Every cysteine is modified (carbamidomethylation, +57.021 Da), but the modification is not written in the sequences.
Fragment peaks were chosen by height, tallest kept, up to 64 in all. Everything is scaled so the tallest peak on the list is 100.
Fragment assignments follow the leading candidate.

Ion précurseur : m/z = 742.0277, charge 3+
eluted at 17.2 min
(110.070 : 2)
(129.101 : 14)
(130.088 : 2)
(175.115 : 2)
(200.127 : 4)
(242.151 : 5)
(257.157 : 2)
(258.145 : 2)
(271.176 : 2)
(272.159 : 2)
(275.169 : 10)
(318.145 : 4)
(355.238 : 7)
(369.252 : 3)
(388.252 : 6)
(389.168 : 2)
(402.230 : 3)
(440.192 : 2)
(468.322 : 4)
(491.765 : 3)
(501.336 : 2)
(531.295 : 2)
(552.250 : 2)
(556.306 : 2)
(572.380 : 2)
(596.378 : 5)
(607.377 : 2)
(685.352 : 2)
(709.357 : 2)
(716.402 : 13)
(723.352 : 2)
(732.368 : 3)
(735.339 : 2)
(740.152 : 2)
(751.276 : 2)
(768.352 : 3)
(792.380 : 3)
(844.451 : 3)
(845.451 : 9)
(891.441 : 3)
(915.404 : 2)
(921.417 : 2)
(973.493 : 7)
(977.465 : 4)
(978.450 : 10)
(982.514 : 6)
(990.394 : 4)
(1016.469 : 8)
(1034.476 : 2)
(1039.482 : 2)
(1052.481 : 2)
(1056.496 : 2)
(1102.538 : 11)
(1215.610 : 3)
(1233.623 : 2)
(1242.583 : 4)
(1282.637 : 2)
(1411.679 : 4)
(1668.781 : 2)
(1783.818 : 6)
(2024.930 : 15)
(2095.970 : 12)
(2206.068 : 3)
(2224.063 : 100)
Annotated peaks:
110.070 H immonium
242.151 internal AGI
271.176 b3
491.765 y8²⁺
531.295 y4
556.306 b6
685.352 b7
716.402 y6
845.451 y7
977.465 y16²⁺
982.514 y8
1016.469 b18-H2O²⁺
1039.482 b10-NH3
1056.496 b10
1242.583 b11
1282.637 y10
1411.679 y11
1668.781 y13
1783.818 y14
2024.930 y17
2095.970 y18
Top hit: KAAGIDEQENWHEGKENIR, firm, 99%
Error: -2.5 ppm | Cleavages seen: 13 of 18 | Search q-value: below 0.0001 | Protein match: Cytosol aminopeptidase (LAP3, P28838) | Taxon: Homo sapiens | Measured neutral mass: 2223.061 Da

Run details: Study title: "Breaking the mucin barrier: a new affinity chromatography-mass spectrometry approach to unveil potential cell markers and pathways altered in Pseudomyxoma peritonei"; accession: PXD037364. Species listed for the study: Homo sapiens and Trypanosoma cruzi cruzi. The proteins underwent trypsin digestion. Source instrument: TripleTOF 6600.